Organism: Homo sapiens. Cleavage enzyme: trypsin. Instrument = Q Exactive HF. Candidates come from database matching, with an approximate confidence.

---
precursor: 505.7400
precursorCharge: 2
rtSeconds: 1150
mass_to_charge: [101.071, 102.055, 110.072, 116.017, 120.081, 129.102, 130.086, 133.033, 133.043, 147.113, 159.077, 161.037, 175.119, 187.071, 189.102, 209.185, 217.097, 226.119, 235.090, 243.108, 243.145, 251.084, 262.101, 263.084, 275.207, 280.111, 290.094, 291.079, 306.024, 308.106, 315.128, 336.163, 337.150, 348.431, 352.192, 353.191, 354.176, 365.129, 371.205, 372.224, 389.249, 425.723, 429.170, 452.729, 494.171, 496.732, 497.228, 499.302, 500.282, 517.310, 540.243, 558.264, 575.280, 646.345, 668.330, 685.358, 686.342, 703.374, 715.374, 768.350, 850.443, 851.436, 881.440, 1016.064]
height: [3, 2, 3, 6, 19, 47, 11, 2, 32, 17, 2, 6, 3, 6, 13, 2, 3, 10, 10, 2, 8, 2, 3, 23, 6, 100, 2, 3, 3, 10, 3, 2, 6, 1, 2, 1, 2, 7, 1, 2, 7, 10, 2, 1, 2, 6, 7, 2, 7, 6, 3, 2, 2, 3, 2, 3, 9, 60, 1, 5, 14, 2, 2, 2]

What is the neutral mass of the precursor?
Subtract 1.00728 from the m/z and multiply the result by 2: 1009.465 Da.

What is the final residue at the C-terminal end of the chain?
Lysine [K].

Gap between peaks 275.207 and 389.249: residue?
They sit 114.042 apart, and that matches asparagine (N) (residue mass 114.043).

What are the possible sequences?
* C[+57.0215]FGEQNKK (confident)

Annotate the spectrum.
[(147.11, "y1"), (275.21, "y2"), (389.25, "y3"), (517.31, "y4"), (646.35, "y5"), (703.37, "y6"), (352.19, "y6^2+"), (850.44, "y7"), (425.72, "y7^2+"), (308.11, "b2"), (365.13, "b3"), (494.17, "b4"), (129.10, "y1-H2O"), (130.09, "y1-NH3"), (372.22, "y3-NH3"), (499.30, "y4-H2O"), (500.28, "y4-NH3"), (685.36, "y6-H2O"), (686.34, "y6-NH3"), (290.09, "b2-H2O"), (133.04, "a1"), (280.11, "a2"), (496.73, "precursor-H2O^2+"), (497.23, "precursor-NH3^2+"), (159.08, "GE-CO internal"), (187.07, "GE internal"), (243.11, "QN internal"), (243.15, "NK internal"), (315.13, "GEQ internal"), (371.21, "QNK internal"), (429.17, "GEQN internal"), (101.07, "immonium Q"), (102.06, "immonium E"), (120.08, "immonium F")]

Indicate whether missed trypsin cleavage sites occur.
1 missed: after K7.

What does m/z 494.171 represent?
m/z 494.171 is labelled b4, which refers to the first 4 residues (CFGE), charge 1+.

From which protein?
Aminoacyl tRNA synthase complex-interacting multifunctional protein 2 (AIMP2, Q13155), residues 168 to 175.

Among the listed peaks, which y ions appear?
y1, y2, y3, y4, y5, y6 and y7.